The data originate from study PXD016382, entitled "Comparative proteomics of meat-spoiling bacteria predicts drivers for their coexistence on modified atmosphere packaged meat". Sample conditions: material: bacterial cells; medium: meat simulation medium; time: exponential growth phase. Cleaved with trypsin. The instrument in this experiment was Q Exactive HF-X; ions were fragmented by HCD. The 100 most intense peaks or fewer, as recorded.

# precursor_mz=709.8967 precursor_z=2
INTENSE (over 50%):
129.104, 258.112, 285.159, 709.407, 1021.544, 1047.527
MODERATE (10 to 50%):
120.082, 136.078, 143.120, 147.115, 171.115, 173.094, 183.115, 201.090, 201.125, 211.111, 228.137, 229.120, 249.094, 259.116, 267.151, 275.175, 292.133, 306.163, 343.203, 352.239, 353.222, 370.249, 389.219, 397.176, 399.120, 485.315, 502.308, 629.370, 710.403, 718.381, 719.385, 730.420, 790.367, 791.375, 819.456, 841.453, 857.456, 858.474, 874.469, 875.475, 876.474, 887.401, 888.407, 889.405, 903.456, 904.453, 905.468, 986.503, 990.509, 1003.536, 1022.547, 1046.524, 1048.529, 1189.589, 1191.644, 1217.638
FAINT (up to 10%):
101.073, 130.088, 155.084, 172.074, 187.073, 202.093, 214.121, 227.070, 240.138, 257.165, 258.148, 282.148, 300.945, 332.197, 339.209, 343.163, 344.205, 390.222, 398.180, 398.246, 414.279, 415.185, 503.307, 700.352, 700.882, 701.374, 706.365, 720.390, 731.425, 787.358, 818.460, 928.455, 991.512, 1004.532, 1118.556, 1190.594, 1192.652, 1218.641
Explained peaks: 147.115 -> y1; 275.175 -> y2; 485.315 -> y4; 629.370 -> y6; 730.420 -> y7; 858.474 -> y8; 1021.544 -> y9; 1191.644 -> y11; 228.137 -> b2; 285.159 -> b3; 398.246 -> b4; 129.104 -> y1-H2O; 130.088 -> y1-NH3; 258.148 -> y2-NH3; 370.249 -> y3-H2O; 841.453 -> y8-NH3; 1003.536 -> y9-H2O; 211.111 -> b2-NH3; 267.151 -> b3-H2O; 257.165 -> a3; 339.209 -> internal PLQ; 343.163 -> internal TGSP; 101.073 -> imm. Q; 136.078 -> imm. Y; 731.425 -> y7 iso1; 1004.532 -> y9-H2O iso1; 1022.547 -> y9 iso1; 1192.652 -> y11 iso1
Rank 1: INGIYQTGSPLQK [0.99]
PTMs: none; Formula: C63H103N17O20; Calculated mass: 1417.7565 Da; Mass error: +15.7 ppm; Intensity explained: 35%; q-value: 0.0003; Observed mass: 1417.779 Da; Residues whose order the peaks leave open: I1-N2, G8-S9, P10-L11
Probably mixed in: AEGLGDGVSELGGQK (2+), giving 201.090 -> b2; 258.112 -> b3; 332.197 -> y3; 389.219 -> y4; 502.308 -> y5; 718.381 -> y7; 874.469 -> y9; 1046.524 -> y11